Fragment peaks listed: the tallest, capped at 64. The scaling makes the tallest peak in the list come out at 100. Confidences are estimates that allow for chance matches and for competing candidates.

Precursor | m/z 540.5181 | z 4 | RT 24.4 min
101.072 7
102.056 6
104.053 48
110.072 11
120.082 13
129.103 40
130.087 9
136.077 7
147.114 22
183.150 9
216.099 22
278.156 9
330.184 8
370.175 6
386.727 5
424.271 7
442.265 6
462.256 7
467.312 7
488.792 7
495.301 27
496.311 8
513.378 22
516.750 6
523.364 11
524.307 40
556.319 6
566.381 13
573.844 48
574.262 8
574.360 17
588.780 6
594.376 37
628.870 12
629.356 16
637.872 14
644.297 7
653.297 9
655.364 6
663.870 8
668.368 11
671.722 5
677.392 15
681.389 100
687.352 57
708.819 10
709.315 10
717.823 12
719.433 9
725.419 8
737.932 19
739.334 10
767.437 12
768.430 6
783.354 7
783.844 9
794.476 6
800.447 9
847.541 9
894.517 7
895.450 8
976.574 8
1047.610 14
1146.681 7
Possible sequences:
#1 LRPGAVMEEGSHAGNFVEMK (confidence 99%)
Molecular formula: C92H147N27O29S2
Calculated mass: 2158.0299 Da
Share of listed intensity explained: 35%
Order not shown by the fragments: L1-G4, G10-S11, A13-E18
Fragment assignments: 102.056 (imm E), 104.053 (imm M), 110.072 (imm H), 120.082 (imm F), 129.103 (y1-H2O), 130.087 (y1-NH3), 147.114 (y1), 278.156 (y2), 424.271 (b4), 467.312 (a5), 495.301 (b5), 516.750 (y9²⁺), 566.381 (a6), 588.780 (y11²⁺), 594.376 (b6), 644.297 (y12-H2O²⁺), 653.297 (y12²⁺), 708.819 (y13-H2O²⁺), 709.315 (y13-NH3²⁺), 717.823 (y13²⁺), 725.419 (b7), 783.354 (y14²⁺), 895.450 (y8)

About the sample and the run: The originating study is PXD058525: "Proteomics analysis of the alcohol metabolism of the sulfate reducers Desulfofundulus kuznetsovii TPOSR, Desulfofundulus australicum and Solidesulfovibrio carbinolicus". Mid-exponential cells pelleted, sonicated, reduced (DTT), urea-denatured, acrylamide-alkylated, protein aggregation capture on magnetic beads, on-bead trypsin digestion, C8 cleanup; label-free nLC-MS/MS on Orbitrap Exploris 480. Sample details: material: cells; genotype: wild type; treatment: electron donor: methanol; dose: 20 mM; medium: sulfate basal medium with cobalt and vitamin B12; time: mid-exponential phase. Protease used: trypsin. Instrument used: Orbitrap Exploris 480. Fragmentation used: HCD.